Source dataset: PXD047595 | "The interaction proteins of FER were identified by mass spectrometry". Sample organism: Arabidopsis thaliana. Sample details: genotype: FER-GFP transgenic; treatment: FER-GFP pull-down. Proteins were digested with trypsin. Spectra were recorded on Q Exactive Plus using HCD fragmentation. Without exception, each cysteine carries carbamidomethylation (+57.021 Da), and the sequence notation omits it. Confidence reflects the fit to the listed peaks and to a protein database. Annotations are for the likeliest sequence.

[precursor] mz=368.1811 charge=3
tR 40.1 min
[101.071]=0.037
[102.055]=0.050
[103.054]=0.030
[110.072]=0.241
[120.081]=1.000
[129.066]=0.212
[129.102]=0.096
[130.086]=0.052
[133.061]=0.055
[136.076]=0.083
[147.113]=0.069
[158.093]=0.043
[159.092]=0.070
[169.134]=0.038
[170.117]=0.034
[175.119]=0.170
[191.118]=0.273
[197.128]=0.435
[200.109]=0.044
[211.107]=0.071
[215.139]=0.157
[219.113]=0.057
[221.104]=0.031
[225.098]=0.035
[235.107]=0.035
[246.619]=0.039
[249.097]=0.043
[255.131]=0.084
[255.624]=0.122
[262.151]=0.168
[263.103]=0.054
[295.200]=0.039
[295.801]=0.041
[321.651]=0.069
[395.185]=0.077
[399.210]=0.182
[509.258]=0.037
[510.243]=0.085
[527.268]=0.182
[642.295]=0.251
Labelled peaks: {"y1 +R": 175.119, "y2 +S": 262.151, "y3 +H": 399.210, "y3++": 200.109, "y4 +Q": 527.268, "y5 +D": 642.295, "y5++": 321.651, "y6++ +F": 395.185, "y1-NH3": 158.093, "y4-H2O": 509.258, "y4-NH3": 510.243, "y4-H2O++": 255.131, "y4-NH3++": 255.624, "a1": 102.055, "a2": 215.139, "internal AF-CO": 191.118, "internal AF": 219.113, "internal HS": 225.098, "internal FD-CO": 235.107, "internal FD": 263.103, "immonium Q": 101.071, "immonium H": 110.072, "immonium F": 120.081}
First choice: EIAFDQHSR - 99%
PTMs: none
Calculated monoisotopic mass: 1101.5203 Da
Mass error: +1.0 ppm
Explained intensity: 71%
Bonds covered: 6 of 8
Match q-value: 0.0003
Neutral mass: 1101.521 Da
Order taken from the database: E1-A3